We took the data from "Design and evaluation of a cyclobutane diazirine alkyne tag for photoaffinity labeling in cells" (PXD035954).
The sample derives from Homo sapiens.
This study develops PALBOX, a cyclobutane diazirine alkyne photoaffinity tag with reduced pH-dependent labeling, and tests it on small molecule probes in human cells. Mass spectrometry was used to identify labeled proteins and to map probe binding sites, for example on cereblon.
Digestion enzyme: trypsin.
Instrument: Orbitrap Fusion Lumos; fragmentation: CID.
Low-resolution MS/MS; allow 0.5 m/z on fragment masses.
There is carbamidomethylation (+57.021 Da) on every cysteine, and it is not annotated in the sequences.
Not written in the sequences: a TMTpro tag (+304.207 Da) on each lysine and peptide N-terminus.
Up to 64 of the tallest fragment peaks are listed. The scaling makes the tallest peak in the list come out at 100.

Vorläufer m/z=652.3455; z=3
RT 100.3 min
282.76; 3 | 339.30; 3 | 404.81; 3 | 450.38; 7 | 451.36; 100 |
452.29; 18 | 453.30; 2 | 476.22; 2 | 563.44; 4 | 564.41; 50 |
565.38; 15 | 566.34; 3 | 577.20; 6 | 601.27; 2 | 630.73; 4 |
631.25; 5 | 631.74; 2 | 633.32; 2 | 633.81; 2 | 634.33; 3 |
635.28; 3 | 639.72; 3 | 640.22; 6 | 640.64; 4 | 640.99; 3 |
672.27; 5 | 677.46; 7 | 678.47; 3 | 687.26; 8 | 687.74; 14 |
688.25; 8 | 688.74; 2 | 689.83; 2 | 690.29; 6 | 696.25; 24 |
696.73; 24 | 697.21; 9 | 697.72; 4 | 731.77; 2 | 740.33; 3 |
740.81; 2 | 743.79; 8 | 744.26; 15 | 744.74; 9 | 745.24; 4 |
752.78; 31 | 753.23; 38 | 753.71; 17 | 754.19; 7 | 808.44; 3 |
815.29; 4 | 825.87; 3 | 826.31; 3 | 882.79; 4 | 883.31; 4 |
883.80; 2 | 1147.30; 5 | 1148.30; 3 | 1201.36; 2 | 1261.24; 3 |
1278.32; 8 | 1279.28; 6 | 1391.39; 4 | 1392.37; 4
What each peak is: 451.36 y1 | 452.29 y1 13C | 476.22 b3 | 563.44 b4 | 687.26 b14-H2O²⁺ or b14-NH3²⁺ | 696.25 b14²⁺ | 696.73 y12²⁺ | 740.33 y13²⁺ | 743.79 b15-H2O²⁺ | 744.74 b15-NH3²⁺ | 753.23 b15²⁺
Candidates:
- GGGSGGGRGAGGEENK (prob. 25%)
- anything else (prob. 75%)